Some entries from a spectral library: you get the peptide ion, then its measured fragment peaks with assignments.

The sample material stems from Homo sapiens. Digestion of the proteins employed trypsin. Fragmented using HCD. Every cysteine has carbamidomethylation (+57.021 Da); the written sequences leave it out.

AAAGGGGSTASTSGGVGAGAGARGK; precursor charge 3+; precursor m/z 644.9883
110.072	65	?
115.087	483	a2
129.066	131	internal-AG
129.102	241	y1-H2O
141.103	120	?
143.082	837	b2
145.061	72	internal-GS
147.112	66	y1
152.057	65	?
157.061	69	?
169.097	300	?
175.071	66	?
198.087	77	?
200.103	79	internal-AAG
203.066	206	?
214.118	191	b3
216.135	108	?
228.098	64	?
229.082	64	?
234.145	67	?
257.126	73	internal-AAGG
260.088	760	?
271.140	70	b4
285.120	243	?
303.130	350	internal-GGST
313.115	164	?
331.125	272	?
371.157	148	?
372.709	70	y9^2+
418.230	492	?
458.191	101	?
488.294	94	y5
509.243	73	?
528.920	115	?
534.925	826	?
539.251	123	?
573.300	123	y14^2+
586.284	233	?
616.353	200	y7
616.819	327	y15^2+
652.341	247	y16^2+
687.386	76	y8
702.863	238	y17^2+
717.840	325	?
728.356	65	?
744.416	312	y9
746.378	131	y18^2+
753.356	290	?
774.886	190	y19^2+
792.875	80	?
801.883	999	?
831.910	306	y21^2+
860.422	704	y22^2+
865.911	106	?
895.940	332	y23^2+
900.495	64	y11
957.521	133	y12
1017.483	527	?
1044.560	132	y13
1145.604	144	y14
1185.536	179	?
1186.523	74	?
1232.632	223	y15
1233.607	77	?
Confidence: 99%

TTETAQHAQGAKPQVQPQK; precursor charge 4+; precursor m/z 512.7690
101.071	124	immonium Q
102.055	97	immonium E
110.072	143	immonium H
112.051	83	?
112.076	151	?
115.087	198	?
129.102	954	y1-H2O
130.086	999	y1-NH3
131.081	85	?
136.062	225	?
140.071	98	?
141.066	120	?
147.113	265	y1
152.056	65	?
157.097	368	?
159.076	133	?
167.082	88	?
168.066	72	?
173.092	60	internal-TA
175.108	788	a2
185.092	463	b2-H2O
203.102	699	b2
213.087	79	internal-TE-H2O
226.119	346	internal-PQ
231.098	219	internal-TE
244.130	77	?
314.134	59	b3-H2O
325.186	74	internal-PQV
372.224	462	y3
412.735	447	y7^2+
453.247	110	internal-PQVQ
472.926	115	y13^3+
473.262	122	y13^3+ 13C
493.005	59	?
497.262	234	?
497.509	153	?
503.721	115	?
509.610	101	?
509.939	145	?
523.282	78	?
539.291	160	y15^3+
539.627	193	y15^3+ 13C
540.810	71	y10^2+
572.976	522	y16^3+
595.829	114	?
599.350	66	y5
603.981	62	?
604.313	131	?
604.838	73	y11^2+
609.988	524	?
615.990	328	y17^3+
640.361	237	y12^2+
644.004	102	?
649.672	114	y18^3+
688.808	71	?
708.888	287	y13^2+
729.363	67	?
764.904	108	?
765.357	82	?
808.434	64	y15^2+
824.461	488	y7
858.954	92	y16^2+
876.395	96	?
894.400	113	?
Confidence: 99%

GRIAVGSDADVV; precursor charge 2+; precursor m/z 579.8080
101.071	110	?
102.055	70	?
104.719	57	?
110.072	77	?
115.087	31	?
118.086	61	y1
119.081	132	?
120.080	57	?
129.102	245	?
130.086	88	?
136.076	169	?
141.102	33	?
143.118	52	?
147.113	123	?
159.076	34	?
165.054	30	?
169.096	31	?
171.113	66	?
173.092	35	?
182.081	69	?
183.113	40	?
187.071	42	?
187.108	76	?
187.144	29	?
193.097	55	?
195.076	47	?
199.108	32	?
200.139	30	?
201.123	31	?
204.133	58	?
212.103	33	?
215.139	57	?
217.154	83	y2
228.134	32	internal-AVG
230.113	102	?
240.134	35	?
256.202	32	?
260.196	44	?
301.114	86	?
302.098	37	internal-DAD
367.199	54	?
378.705	35	b8^2+
394.179	33	?
398.252	52	b4
414.224	44	b9^2+
446.151	44	?
453.231	31	?
471.736	34	b10^2+
497.320	138	b5
519.293	43	?
545.217	31	?
554.345	41	b6
637.372	36	?
641.371	38	b7
756.398	157	b8
800.450	49	?
810.406	32	b9-NH3
827.433	63	b9
873.459	39	?
905.445	36	?
911.469	42	?
928.498	67	?
942.462	999	b10
1041.537	58	b11
Confidence: 99%

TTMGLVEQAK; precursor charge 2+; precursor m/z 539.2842
101.071	98	immonium Q
102.055	75	immonium E
104.053	528	immonium M
105.066	436	?
110.072	78	?
112.076	93	?
120.081	81	?
129.102	348	y1-H2O
130.086	729	y1-NH3
136.076	95	?
147.113	323	y1
157.097	351	?
159.076	107	?
171.076	110	?
173.128	168	?
175.108	692	a2
178.053	100	?
181.061	214	?
185.092	330	b2-H2O
189.069	89	internal-MG
199.071	122	?
200.103	79	internal-QA
201.124	142	y2-NH3
203.102	819	b2
205.100	123	?
215.139	55	?
216.098	395	?
218.150	127	y2
219.080	85	?
229.118	184	internal-VE
247.074	70	?
258.144	75	?
276.155	100	?
288.117	106	?
302.153	109	internal-MGL
316.130	139	b3-H2O
328.198	92	y3-H2O
329.180	140	y3-NH3
342.201	72	internal-LVE
346.210	181	y3
357.177	56	internal-VEQ
399.221	65	internal-GLVE
401.203	89	?
457.241	109	y4-H2O
462.234	273	?
462.766	70	?
475.250	312	y4
486.742	57	?
508.264	110	?
574.319	448	y5
616.331	88	?
686.359	80	?
687.403	190	y6
699.328	62	?
704.360	62	a7
707.857	71	?
708.348	172	?
732.364	67	b7
744.424	999	y7
775.403	119	?
862.428	539	?
875.464	817	y8
930.475	57	?
973.461	87	?
Confidence: 99%

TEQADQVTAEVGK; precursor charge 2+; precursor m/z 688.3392
101.071	966	immonium Q
102.055	302	immonium E
110.072	118	?
116.071	175	?
129.102	776	y1-H2O
130.086	248	y1-NH3
136.076	339	?
140.070	131	?
147.113	350	y1
155.081	125	?
168.066	172	?
172.108	130	internal-QA-CO
185.093	131	?
186.123	130	y2-H2O
200.103	175	internal-QA
201.124	122	internal-VT
203.103	999	a2
204.134	698	y2
210.026	121	?
213.086	168	b2-H2O
231.098	967	b2
240.098	192	internal-EQ-H2O
258.108	126	internal-EQ
297.118	121	?
298.102	133	?
303.203	365	y3
311.135	118	?
315.130	320	internal-QAD
341.146	194	b3-H2O
359.156	432	b3
381.213	145	?
401.205	123	internal-VTAE
426.162	127	?
430.193	225	b4
432.244	287	y4
472.224	198	?
478.265	216	?
503.281	366	y5
525.232	161	?
537.314	185	?
545.216	125	b5
564.293	560	y11-H2O^2+
564.785	300	y11-NH3^2+
573.291	128	y11^2+
575.221	223	?
604.330	980	y6
631.290	152	?
639.348	514	?
679.354	133	?
679.835	122	?
703.395	358	y7
709.357	121	?
715.322	183	?
813.408	129	?
814.417	161	?
831.450	293	y8
869.394	145	?
897.395	146	?
924.428	120	?
946.486	778	y9
999.483	124	?
1017.521	897	y10
1128.536	236	y11-NH3
1145.564	347	y11
Confidence: 99%

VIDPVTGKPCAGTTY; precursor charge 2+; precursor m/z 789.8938
110.071	106	?
115.087	69	?
120.081	105	?
128.070	60	?
129.102	246	?
130.086	93	?
136.076	199	immonium Y
147.112	153	?
155.081	60	?
169.097	60	?
169.133	384	internal-PV-CO
171.076	151	?
182.081	157	y1
185.092	101	internal-DP-CO
185.165	999	a2
197.128	345	internal-PV
201.123	70	internal-VT
213.086	170	internal-DP
213.159	441	b2
226.119	71	?
242.113	82	?
274.138	82	?
283.128	355	y2
287.171	76	internal-TGK
298.176	157	internal-PVT
312.154	252	internal-DPV
328.186	361	b3
354.172	76	?
395.192	60	?
413.202	170	internal-DPVT
425.238	65	b4
483.290	126	internal-PVTGK
526.762	116	?
535.765	64	?
584.275	70	?
598.318	75	?
608.291	70	?
617.292	96	y12-H2O^2+
625.352	72	b6
626.303	394	y12^2+
665.809	80	?
755.348	66	?
769.315	601	y7
773.360	140	?
786.175	65	?
811.404	66	?
819.391	60	?
856.392	77	?
868.430	102	?
874.407	91	?
902.424	63	?
902.681	61	?
909.431	82	?
951.493	85	?
954.432	395	y9
969.476	119	?
1037.466	73	y10-H2O
1055.480	747	y10
1070.520	68	?
1084.510	81	?
1154.553	159	y11
1185.547	63	?
1251.604	569	y12
1366.633	333	y13
Confidence: 99%